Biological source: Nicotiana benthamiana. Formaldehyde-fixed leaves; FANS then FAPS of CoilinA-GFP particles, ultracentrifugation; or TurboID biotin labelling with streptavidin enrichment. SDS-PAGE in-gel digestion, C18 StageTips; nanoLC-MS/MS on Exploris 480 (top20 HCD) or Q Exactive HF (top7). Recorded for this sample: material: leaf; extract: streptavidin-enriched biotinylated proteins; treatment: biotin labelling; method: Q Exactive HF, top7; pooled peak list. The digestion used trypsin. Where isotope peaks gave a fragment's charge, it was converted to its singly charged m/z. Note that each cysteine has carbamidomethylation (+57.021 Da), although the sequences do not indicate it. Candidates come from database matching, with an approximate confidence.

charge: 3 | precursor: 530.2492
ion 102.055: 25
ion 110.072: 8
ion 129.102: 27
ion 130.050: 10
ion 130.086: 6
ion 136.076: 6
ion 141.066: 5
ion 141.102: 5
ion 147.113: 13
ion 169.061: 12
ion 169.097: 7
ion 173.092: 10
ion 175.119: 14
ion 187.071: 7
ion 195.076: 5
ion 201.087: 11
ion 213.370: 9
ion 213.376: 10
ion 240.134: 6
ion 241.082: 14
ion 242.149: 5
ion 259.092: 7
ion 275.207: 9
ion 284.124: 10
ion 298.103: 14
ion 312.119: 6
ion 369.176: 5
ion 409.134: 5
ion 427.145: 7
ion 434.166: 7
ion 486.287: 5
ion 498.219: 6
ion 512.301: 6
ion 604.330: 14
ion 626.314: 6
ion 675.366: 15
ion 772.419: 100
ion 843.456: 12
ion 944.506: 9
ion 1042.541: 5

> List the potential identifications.
EGEEAETAPAAEEKK, probability 99%

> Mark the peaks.
y7: 772.419
y1-H2O: 129.102
a1: 102.055
y6: 675.366
int EE-H2O: 241.082
b3-H2O: 298.103
y5: 604.330
y1: 147.113
b2-H2O: 169.061
y8: 843.456
int EA: 201.087
int TA: 173.092
y2: 275.207
y9: 944.506
b4-H2O: 427.145
b2: 187.071
int EE: 259.092
int AP: 169.097
int PAAEE: 498.219
int APA: 240.134
int PAAEEK: 626.314
y1-NH3: 130.086
int PAAE: 369.176
int AP-CO: 141.102

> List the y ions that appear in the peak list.
y1, y2, y5, y6, y7, y8 and y9.

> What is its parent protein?
40S ribosomal protein S8 (LOC104217334, A0A1U7VTX7, Nicotiana sylvestris), residues 134 to 148.

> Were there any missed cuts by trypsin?
The enzyme failed to cut after K14, giving a count of 1.